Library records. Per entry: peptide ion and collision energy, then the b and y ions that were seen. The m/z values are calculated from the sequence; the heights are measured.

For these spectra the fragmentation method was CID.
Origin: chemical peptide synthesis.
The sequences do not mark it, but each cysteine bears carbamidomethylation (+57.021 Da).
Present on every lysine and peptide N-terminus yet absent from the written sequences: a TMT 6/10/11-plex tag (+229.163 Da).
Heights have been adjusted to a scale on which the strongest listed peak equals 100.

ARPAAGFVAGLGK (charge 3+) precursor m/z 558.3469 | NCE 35
229.158	1	b2²⁺
273.694	3	y3²⁺
313.203	2	b4²⁺
348.721	1	b5²⁺
376.276	13	y1
377.232	9	b6²⁺
433.297	100	y2
450.766	32	b7²⁺
457.308	3	b2
500.301	58	b8²⁺
535.819	56	b9²⁺
546.381	17	y3
564.330	49	b10²⁺
603.403	79	y4
608.866	2	y11²⁺
620.872	34	b11²⁺
649.383	9	b12²⁺
674.440	62	y5
686.917	2	y12²⁺
696.435	1	b5
753.457	4	b6
773.508	8	y6
900.525	20	b7
920.577	1	y7
977.598	1	y8
999.594	10	b8
1070.631	4	b9
1127.652	8	b10

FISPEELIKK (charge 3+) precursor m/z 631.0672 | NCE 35
367.270	12	y2²⁺
376.276	31	y1
377.239	37	b1
423.812	14	y3²⁺
480.355	48	y4²⁺
490.323	30	b2
544.876	40	y5²⁺
577.355	34	b3
609.397	6	y6²⁺
657.924	69	y7²⁺
701.440	81	y8²⁺
733.534	26	y2
757.982	100	y9²⁺
803.450	27	b5
846.618	12	y3
932.493	30	b6
959.702	4	y4
1045.577	11	b7
1088.744	2	y5
1158.661	9	b8
1314.840	5	y7
1401.872	2	y8

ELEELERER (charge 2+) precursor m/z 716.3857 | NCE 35
304.162	21	y2
351.698	1	y5²⁺
359.213	39	b1
416.220	3	y6²⁺
460.263	50	y3
472.297	18	b2
537.283	38	y8²⁺
564.809	25	b7²⁺
589.305	5	y4
601.339	79	b3
629.330	100	b8²⁺

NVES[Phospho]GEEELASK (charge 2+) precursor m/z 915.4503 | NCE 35
344.213	21	b1
376.276	40	y1
443.282	27	b2
453.261	3	y6²⁺
463.308	34	y2
517.782	2	y7²⁺
534.345	36	y3
546.293	5	y8²⁺
572.324	42	b3
629.792	2	y9²⁺
647.429	55	y4
694.313	3	y10²⁺
739.323	5	b4
776.472	27	y5
796.344	2	b5
905.514	23	y6
925.387	9	b6
1034.557	7	y7
1054.429	8	b7
1091.578	100	y8
1183.472	15	b8
1258.577	19	y9
1296.556	17	b9
1367.593	12	b10
1387.619	1	y10
1454.625	2	b11
1486.688	3	y11

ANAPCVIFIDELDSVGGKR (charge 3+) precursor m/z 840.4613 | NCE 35
266.692	1	y2²⁺
301.207	7	b1
373.248	3	y5²⁺
415.250	25	b2
416.764	100	y6²⁺
474.277	4	y7²⁺
486.287	26	b3
530.819	11	y8²⁺
532.377	3	y2
583.340	3	b4
589.398	3	y3
595.341	48	y9²⁺
646.420	11	y4
652.854	12	y10²⁺
709.396	9	y11²⁺
743.371	22	b5
745.488	5	y5
782.930	13	y12²⁺
832.520	25	y6
842.439	2	b6
889.006	2	y14²⁺
947.547	14	y7
955.523	23	b7
969.022	3	y15²⁺
1017.548	56	y16²⁺
1053.067	19	y17²⁺
1060.631	5	y8
1102.592	19	b8
1110.088	29	y18²⁺
1173.132	33	b18²⁺
1189.674	12	y9
1215.676	10	b9
1304.701	12	y10
1330.703	22	b10
1417.785	6	y11
1459.745	6	b11
1564.853	4	y12
1572.829	1	b12
1677.937	3	y13
1687.856	16	b13

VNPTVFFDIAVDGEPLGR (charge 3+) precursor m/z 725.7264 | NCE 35
232.140	3	y2
286.164	5	y5²⁺
329.239	3	b1
345.224	3	y3
442.277	100	y4
443.282	28	b2
513.783	8	y10²⁺
540.334	3	b3
571.320	26	y5
628.341	82	y6
641.382	10	b4
718.364	5	y13²⁺
740.450	92	b5
743.368	59	y7
818.422	8	y15²⁺
842.437	44	y8
887.519	31	b6
913.474	21	y9
923.970	5	y17²⁺
1026.558	3	y10
1034.587	13	b7
1141.585	3	y11
1149.614	13	b8
1262.698	15	b9
1333.735	8	b10

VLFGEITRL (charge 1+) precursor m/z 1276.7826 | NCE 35
389.251	3	y3
442.323	20	b2
502.335	15	y4
589.391	28	b3
631.377	1	y5
646.413	19	b4
688.399	7	y6
775.455	100	b5
835.467	10	y7
888.539	66	b6
948.551	8	y8
989.587	36	b7
1145.688	73	b8

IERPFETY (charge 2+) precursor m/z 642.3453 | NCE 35
182.081	2	y1
283.129	13	y2
343.254	16	b1
363.229	1	b4²⁺
436.763	13	b5²⁺
471.222	5	y7²⁺
472.297	31	b2
501.285	100	b6²⁺
551.808	67	b7²⁺
656.293	10	y5
812.394	25	y6
872.519	4	b5
941.436	26	y7
1001.562	8	b6
1102.609	3	b7

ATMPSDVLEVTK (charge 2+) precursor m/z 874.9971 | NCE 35
301.207	14	b1
376.276	20	y1
402.255	30	b2
459.297	1	y6²⁺
477.323	29	y2
516.811	1	y7²⁺
533.295	42	b3
576.392	32	y3
608.853	2	y9²⁺
630.348	2	b4
705.434	16	y4
717.380	5	b5
818.518	23	y5
832.407	69	b6
917.587	66	y6
931.476	14	b7
1032.614	7	y7
1044.560	14	b8
1119.646	5	y8
1173.602	26	b9
1216.699	100	y9
1272.671	20	b10
1347.739	16	y10
1373.718	10	b11
1448.787	17	y11

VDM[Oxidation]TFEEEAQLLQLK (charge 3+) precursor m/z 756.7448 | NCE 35
329.239	2	b1
376.276	100	y1
489.360	53	y2
586.366	7	y8²⁺
591.301	58	b3
617.418	49	y3
650.887	4	y9²⁺
692.349	7	b4
715.409	4	y10²⁺
730.502	36	y4
839.417	9	b5
843.586	7	y5
968.460	7	b6
971.645	2	y6
1042.682	2	y7
1097.502	4	b7
1226.545	2	b8
1297.582	4	b9
1425.641	4	b10

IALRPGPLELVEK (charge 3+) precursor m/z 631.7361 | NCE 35
253.163	1	y2²⁺
302.697	1	y3²⁺
342.242	21	b4²⁺
343.254	21	b1
359.239	3	y4²⁺
376.276	47	y1
390.768	1	b5²⁺
414.291	12	b2
419.279	7	b6²⁺
467.805	8	b7²⁺
505.318	70	y2
524.347	17	b8²⁺
527.375	18	b3
528.829	8	y7²⁺
557.339	1	y8²⁺
588.869	97	b9²⁺
604.387	63	y3
605.866	34	y9²⁺
645.411	34	b10²⁺
683.477	20	b4
683.916	8	y10²⁺
694.945	44	b11²⁺
717.471	50	y4
740.458	17	y11²⁺
759.466	40	b12²⁺
775.977	100	y12²⁺
780.529	1	b5
837.551	2	b6
846.513	18	y5
959.597	3	y6
1047.688	2	b8
1056.650	4	y7
1113.672	1	y8
1176.730	4	b9
1210.724	16	y9
1289.814	3	b10
1388.883	6	b11
1517.925	3	b12

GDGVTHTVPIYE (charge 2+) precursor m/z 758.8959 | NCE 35
311.124	18	y2
398.711	2	b6²⁺
402.219	3	b2
449.235	8	b7²⁺
459.240	1	b3
498.769	13	b8²⁺
521.261	60	y4
547.296	6	b9²⁺
558.308	4	b4
603.838	23	b10²⁺
620.329	5	y5
659.356	5	b5
685.369	22	b11²⁺
796.415	6	b6
858.436	2	y7
897.463	12	b7
959.483	1	y8
996.531	100	b8
1115.573	1	y10

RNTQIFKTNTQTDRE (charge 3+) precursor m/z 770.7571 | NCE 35
304.162	17	y2
365.214	1	b4²⁺
386.271	3	b1
419.188	1	y3
421.756	1	b5²⁺
495.290	1	b6²⁺
500.314	1	b2
520.236	2	y4
601.362	1	b3
648.295	4	y5
661.349	7	y9²⁺
673.919	12	b7²⁺
724.443	5	b8²⁺
729.421	5	b4
734.883	8	y10²⁺
749.342	8	y6
781.464	7	b9²⁺
791.425	3	y11²⁺
831.988	4	b10²⁺
842.505	3	b5
855.455	2	y12²⁺
863.385	4	y7
896.018	4	b11²⁺
905.978	6	y13²⁺
946.541	4	b12²⁺
963.000	14	y14²⁺
964.433	7	y8
989.573	3	b6
1004.055	100	b13²⁺
1321.691	2	y9